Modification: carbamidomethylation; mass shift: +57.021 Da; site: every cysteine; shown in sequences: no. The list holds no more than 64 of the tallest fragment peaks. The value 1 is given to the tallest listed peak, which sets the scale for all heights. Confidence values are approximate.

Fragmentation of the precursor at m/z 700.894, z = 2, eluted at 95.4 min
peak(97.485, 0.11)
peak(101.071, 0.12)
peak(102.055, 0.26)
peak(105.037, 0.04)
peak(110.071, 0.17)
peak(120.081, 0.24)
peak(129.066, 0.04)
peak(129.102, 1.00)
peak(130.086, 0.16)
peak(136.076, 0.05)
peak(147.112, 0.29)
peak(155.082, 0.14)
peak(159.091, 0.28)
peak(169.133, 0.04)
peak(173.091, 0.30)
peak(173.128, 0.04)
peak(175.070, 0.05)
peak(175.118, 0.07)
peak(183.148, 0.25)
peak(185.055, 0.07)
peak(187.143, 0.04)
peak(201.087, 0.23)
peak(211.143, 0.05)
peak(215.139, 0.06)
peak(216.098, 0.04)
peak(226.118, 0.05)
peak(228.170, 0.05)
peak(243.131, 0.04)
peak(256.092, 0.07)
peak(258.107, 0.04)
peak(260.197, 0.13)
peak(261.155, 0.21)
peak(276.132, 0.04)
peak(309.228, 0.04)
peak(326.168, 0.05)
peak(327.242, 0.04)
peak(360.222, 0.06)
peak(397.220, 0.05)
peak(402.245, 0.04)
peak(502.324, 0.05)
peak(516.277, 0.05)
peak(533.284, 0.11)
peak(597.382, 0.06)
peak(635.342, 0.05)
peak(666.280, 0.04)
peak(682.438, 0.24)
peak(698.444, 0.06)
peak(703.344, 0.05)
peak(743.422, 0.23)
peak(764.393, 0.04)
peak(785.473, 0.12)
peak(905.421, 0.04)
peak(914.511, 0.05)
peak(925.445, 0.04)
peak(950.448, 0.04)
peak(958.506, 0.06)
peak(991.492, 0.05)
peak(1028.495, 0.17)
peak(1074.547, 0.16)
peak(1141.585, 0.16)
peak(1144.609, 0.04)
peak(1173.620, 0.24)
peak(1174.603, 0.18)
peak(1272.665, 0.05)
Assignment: KVVCESPVEIIK (confident)
Chemical formula: C62H109N15O19S
Source protein: Brain enriched myelin associated protein 1 (EGK_02280, G7N4H9)
Location: 425-436
Species: Macaca mulatta
Measured neutral mass: 1399.773 Da
Labelled peaks:
147.11	y1
260.20	y2
502.32	y4
698.44	y6
785.47	y7
914.51	y8
1074.55	y9
1173.62	y10
1272.67	y11
228.17	b2
327.24	b3
703.34	b6
1028.50	b9
1141.59	b10
129.10	y1-H2O
130.09	y1-NH3
211.14	b2-NH3
309.23	b3-H2O
326.17	internal-PVE
102.06	imm E

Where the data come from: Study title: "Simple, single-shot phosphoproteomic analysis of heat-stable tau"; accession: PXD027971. The study covers Macaca mulatta and Rattus norvegicus. Sample conditions: material: dorsolateral prefrontal cortex; time: 28.6 years of age; age group: aged; extract: heat-stable fraction, total lysate (unenriched). Proteins were proteolysed with trypsin. The measurements were made on Q Exactive.